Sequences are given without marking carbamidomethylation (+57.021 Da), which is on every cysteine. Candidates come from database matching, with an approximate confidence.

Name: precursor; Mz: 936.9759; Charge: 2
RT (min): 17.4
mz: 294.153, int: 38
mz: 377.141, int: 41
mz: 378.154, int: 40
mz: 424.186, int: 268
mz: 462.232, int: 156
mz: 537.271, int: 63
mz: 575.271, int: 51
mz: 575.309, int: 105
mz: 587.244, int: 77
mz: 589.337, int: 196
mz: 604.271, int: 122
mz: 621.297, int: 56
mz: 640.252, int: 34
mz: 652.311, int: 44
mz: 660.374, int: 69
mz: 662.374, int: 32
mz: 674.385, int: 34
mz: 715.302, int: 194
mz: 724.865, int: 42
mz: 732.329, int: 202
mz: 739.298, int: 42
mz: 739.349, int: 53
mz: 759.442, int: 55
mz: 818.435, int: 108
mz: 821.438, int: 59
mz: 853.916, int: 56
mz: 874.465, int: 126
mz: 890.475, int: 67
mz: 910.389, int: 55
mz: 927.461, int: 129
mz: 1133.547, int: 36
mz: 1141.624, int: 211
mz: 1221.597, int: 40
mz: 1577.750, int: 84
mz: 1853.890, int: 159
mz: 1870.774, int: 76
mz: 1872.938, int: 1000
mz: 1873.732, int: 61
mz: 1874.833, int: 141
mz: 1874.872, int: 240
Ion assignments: 589.34 -> y_5, 660.37 -> y_6, 759.44 -> y_7, 874.47 -> y_8, 1141.62 -> y_11, 377.14 -> b_3, 604.27 -> b_5, 732.33 -> b_6, 587.24 -> b_5-NH3, 715.30 -> b_6-NH3, 1872.94 -> precursor
Shortlist: {"FNDLNQPAVDVAPVVM(+15.99)K": 0.99}
Elemental formula: C83H133N21O26S
Precursor error: -4.2 ppm
Cleavages seen: 7 of 16
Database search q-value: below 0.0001
Taxon: Akkermansia muciniphila
Probable second peptide in the scan: FFELNSGDAASGVNTVGGK (2+), giving 424.19 -> b_3, 537.27 -> b_4, 575.31 -> y_6, 674.39 -> y_7, 818.44 -> y_9, 910.39 -> b_8

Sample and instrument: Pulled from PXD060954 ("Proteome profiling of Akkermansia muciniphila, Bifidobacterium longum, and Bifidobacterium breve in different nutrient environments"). The sample analysed here came from Akkermansia muciniphila ATCC BAA-835. The sample: strain: ATCC BAA-835; treatment: monoculture; medium: BHI base medium; material: cell pellet; time: 24 h. Digestion of the proteins employed trypsin. The mass spectrometer used for acquisition was timsTOF Pro.